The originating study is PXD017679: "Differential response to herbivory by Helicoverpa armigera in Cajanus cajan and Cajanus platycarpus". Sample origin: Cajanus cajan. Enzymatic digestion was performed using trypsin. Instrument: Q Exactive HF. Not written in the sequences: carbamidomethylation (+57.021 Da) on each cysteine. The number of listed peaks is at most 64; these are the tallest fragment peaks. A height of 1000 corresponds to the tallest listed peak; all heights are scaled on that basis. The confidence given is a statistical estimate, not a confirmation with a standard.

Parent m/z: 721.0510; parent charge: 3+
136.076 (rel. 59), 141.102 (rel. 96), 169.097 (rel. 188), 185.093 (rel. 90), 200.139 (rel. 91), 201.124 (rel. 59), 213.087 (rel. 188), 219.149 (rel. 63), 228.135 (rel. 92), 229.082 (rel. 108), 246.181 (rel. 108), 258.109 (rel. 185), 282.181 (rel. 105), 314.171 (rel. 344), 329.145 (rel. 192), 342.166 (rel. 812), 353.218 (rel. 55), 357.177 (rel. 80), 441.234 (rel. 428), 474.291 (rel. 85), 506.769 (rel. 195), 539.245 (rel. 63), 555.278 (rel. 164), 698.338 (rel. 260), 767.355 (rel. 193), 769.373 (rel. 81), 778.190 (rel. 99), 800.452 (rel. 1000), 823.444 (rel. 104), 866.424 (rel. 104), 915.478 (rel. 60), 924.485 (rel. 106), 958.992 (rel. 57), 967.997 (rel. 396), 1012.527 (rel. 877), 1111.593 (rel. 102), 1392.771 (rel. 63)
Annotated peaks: 246.181: y(2), 474.291: y(4), 800.452: y(7), 915.478: y(8), 1012.527: y(9), 506.769: y(9)^2, 1111.593: y(10), 1392.771: y(13), 229.082: b(2), 342.166: b(3), 441.234: b(4), 698.338: b(6), 769.373: b(7), 866.424: b(8), 314.171: a(3), 141.102: int. AP-CO, 169.097: int. AP, 185.093: int. PD-CO, 200.139: int. VQ-CO, 213.087: int. PD, 228.135: int. VQ, 258.109: int. QE, 282.181: int. PAI, 329.145: int. QEA, 353.218: int. APAI, 357.177: int. VQE, 539.245: int. PDPTQ, 555.278: int. PTQID
Putative peptide: [Acetyl]-ADIVQEAPAIVPDPTQIDVK (prob. 99%)
Formula: C96H157N23O33
Calculated monoisotopic mass: 2160.1314 Da
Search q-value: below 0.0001
Protein: 40S ribosomal protein S5 (KK1_006653, A0A151U3W5)
Order taken from the database: A1-D2, Q5-E6, A9-I10, P14-Q16, I17-D18, V19-K20